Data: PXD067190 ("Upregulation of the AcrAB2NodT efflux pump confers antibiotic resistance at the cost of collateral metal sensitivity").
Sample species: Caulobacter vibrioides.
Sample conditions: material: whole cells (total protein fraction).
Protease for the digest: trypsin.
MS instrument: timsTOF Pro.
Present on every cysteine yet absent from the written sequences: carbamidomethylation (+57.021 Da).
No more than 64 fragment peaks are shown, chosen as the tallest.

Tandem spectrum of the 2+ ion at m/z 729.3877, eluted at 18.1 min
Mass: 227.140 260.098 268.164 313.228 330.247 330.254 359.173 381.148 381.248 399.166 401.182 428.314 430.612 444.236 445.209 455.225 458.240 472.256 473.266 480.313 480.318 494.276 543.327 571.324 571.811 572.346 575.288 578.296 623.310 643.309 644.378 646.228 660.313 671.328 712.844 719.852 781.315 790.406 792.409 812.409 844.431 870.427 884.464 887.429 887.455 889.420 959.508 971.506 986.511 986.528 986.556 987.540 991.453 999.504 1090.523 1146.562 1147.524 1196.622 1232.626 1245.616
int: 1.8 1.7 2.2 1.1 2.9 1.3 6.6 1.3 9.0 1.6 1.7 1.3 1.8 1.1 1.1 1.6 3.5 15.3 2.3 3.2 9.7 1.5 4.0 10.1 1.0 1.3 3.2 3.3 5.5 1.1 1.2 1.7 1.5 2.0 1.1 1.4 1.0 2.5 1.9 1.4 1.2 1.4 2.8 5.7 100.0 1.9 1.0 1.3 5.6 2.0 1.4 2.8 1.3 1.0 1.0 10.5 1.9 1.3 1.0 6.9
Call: VIVCVPSGATAVER
Match probability: 90%
Monoisotopic mass: 1456.7708 Da; Error: -6.8 ppm; Cleavages seen: 5 of 13; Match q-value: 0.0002; Protein: Cell shape-determining protein MreB (mreB, A0A0H3C7V4); Residues: 107-120; Precursor neutral mass: 1456.761 Da
Interpreted peaks: 790.406 y8 | 887.455 y9 | 444.236 y9^2 | 986.528 y10 | 1146.562 y11 | 1245.616 y12 | 623.310 y12^2 | 472.256 b4 | 571.324 b5 | 870.427 y9-NH3 | 543.327 a5 | 359.173 int(VCV)